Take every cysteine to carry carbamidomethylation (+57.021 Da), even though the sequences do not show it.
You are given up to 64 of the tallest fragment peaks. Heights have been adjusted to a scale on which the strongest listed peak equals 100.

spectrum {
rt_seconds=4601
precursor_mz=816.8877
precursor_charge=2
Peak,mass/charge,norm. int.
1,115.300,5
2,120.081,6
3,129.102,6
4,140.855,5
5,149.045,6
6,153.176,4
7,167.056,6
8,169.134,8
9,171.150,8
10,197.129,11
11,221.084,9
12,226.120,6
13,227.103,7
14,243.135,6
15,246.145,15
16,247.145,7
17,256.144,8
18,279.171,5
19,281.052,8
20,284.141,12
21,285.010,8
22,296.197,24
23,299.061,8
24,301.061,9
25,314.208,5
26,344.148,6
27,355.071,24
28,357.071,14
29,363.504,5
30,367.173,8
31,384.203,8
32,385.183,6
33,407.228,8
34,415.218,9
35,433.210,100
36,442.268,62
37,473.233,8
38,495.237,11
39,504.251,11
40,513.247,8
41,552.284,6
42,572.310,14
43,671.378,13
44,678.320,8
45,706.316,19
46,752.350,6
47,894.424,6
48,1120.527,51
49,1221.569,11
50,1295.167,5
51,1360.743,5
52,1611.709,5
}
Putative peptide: AGPWTPEAAAEHPEAV - 90%
Calculated mass: 1631.7580 Da | Share of listed intensity explained: 18% | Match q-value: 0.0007 | Protein match: Betaine--homocysteine S-methyltransferase 1 (bhmt, Q32LQ4) | Protein positions: 38-53 | Taxon: Danio rerio | Cleavage: one end was not made by the enzyme | Residues the ladder does not order: A1-P3, P6-E7, A10-E11, P13-V16
Peak identities:
* 226.12 = b3
* 415.22 = y4
* 495.24 = b5-H2O
* 513.25 = b5
* 552.28 = y5
* 752.35 = y7
* 894.42 = y9
* 1120.53 = y11
* 1221.57 = y12

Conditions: The biological source of the sample is Danio rerio. Zebrafish carrying CRISPR knockout alleles of naa80, the actin N-terminal acetyltransferase, were used to test whether Naa80 acetylates actins in vivo. Skeletal muscle, heart and gut from wild-type, heterozygous and homozygous (two allele) adult fish were analysed by shotgun proteomics to read actin N-terminal acetylation status. Cleavage enzyme: trypsin. Fragmentation was carried out by HCD, with Orbitrap Exploris 480 as the instrument.